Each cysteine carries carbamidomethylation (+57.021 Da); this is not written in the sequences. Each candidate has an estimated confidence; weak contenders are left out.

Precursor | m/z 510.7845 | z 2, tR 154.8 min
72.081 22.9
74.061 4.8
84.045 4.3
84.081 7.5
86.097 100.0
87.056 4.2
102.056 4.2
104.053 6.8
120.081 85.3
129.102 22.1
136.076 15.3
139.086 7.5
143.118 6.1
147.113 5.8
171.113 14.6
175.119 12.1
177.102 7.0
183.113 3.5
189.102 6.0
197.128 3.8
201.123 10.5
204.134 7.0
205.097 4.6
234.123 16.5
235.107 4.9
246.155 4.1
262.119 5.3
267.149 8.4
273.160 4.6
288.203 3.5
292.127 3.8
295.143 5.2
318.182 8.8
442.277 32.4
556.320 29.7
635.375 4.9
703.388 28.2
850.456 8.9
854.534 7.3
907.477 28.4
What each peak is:
175.119,y1 +R
246.155,y2 +A
442.277,y4 +PV
556.320,y5 +N
703.388,y6 +F
850.456,y7 +F
907.477,y8 +G
171.113,b2 +IG
318.182,b3 +F
143.118,a2
177.102,internal-GF-CO
197.128,internal-PV
205.097,internal-GF
234.123,internal-FN-CO
262.119,internal-FN
267.149,internal-FF-CO
295.143,internal-FF
72.081,imm V
86.097,imm L/I
87.056,imm N
120.081,imm F
Match: IGFFNPVAR, 99%
Modified residues: none
Calculated mass: 1019.5553 Da
Error: -0.8 ppm
Intensity explained: 76%
Bond coverage: 7 of 8
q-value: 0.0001
Neutral mass: 1019.554 Da
Order not shown by the fragments: P6-V7

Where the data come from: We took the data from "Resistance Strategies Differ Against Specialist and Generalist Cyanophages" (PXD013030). The sample: organism: Synechococcus; treatment: cyanophage infection. The digesting enzyme was trypsin. Which instrument and fragmentation? Q Exactive and HCD.